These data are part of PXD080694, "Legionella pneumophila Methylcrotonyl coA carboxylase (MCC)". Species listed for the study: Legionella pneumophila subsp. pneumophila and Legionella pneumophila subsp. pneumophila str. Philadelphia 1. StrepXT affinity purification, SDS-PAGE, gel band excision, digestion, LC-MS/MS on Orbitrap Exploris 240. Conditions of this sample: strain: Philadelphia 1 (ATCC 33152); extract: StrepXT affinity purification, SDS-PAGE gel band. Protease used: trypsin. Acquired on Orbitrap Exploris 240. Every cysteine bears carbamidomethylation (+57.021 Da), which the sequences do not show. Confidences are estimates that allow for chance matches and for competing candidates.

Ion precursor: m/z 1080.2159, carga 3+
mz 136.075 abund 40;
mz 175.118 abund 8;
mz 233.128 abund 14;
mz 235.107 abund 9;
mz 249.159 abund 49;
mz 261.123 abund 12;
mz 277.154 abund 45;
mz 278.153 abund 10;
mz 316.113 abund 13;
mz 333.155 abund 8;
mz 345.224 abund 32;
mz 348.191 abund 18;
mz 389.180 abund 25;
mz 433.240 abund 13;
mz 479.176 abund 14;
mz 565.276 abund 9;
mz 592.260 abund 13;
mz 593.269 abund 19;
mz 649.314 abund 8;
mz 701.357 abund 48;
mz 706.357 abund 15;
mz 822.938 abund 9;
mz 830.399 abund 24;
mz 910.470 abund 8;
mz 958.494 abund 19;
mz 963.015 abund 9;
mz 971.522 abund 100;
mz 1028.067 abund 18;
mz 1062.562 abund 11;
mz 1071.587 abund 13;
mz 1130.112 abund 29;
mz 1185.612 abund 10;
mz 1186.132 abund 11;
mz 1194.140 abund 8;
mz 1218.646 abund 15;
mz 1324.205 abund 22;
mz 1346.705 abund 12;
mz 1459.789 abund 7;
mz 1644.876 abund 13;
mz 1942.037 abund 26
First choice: IYAEDPYQGFIPSIGQLQFLKEPSGDGIR
Confidence: firm, 99%
Lower-ranked matches: none close
Modifications: none | Formula: C149H224N36O45 | Theoretical neutral mass: 3237.6346 Da | Precursor error: -2.7 ppm | Cleavages seen: 17 of 28 | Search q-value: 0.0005 | Measured neutral mass: 3237.626 Da | Order taken from the database: I1-Y2, E4-D5, P6-Y7, G9-F10, P12-I14, G15-Q16, P23-D26, G27-I28
Matched peaks:
mz 136.075 abund 40 immonium Y;
mz 175.118 abund 8 y1+;
mz 233.128 abund 14 int. PY-CO;
mz 235.107 abund 9 int. YA;
mz 249.159 abund 49 a2+;
mz 261.123 abund 12 int. PY;
mz 277.154 abund 45 b2+;
mz 278.153 abund 10 unassigned;
mz 316.113 abund 13 int. AED;
mz 333.155 abund 8 int. QGF;
mz 345.224 abund 32 y3+;
mz 348.191 abund 18 b3+;
mz 389.180 abund 25 int. PYQ;
mz 433.240 abund 13 unassigned;
mz 479.176 abund 14 int. YAED;
mz 565.276 abund 9 unassigned;
mz 592.260 abund 13 b5+;
mz 593.269 abund 19 int. PYQGF;
mz 649.314 abund 8 unassigned;
mz 701.357 abund 48 y7+;
mz 706.357 abund 15 int. PYQGFI;
mz 822.938 abund 9 y15++;
mz 830.399 abund 24 y8+;
mz 910.470 abund 8 unassigned;
mz 958.494 abund 19 y9+;
mz 963.015 abund 9 y18-NH3++;
mz 971.522 abund 100 y18++;
mz 1028.067 abund 18 y19++;
mz 1062.562 abund 11 unassigned;
mz 1071.587 abund 13 y10+;
mz 1130.112 abund 29 y21++;
mz 1185.612 abund 10 unassigned;
mz 1186.132 abund 11 unassigned;
mz 1194.140 abund 8 y22++;
mz 1218.646 abund 15 y11+;
mz 1324.205 abund 22 y24++;
mz 1346.705 abund 12 y12+;
mz 1459.789 abund 7 y13+;
mz 1644.876 abund 13 y15+;
mz 1942.037 abund 26 y18+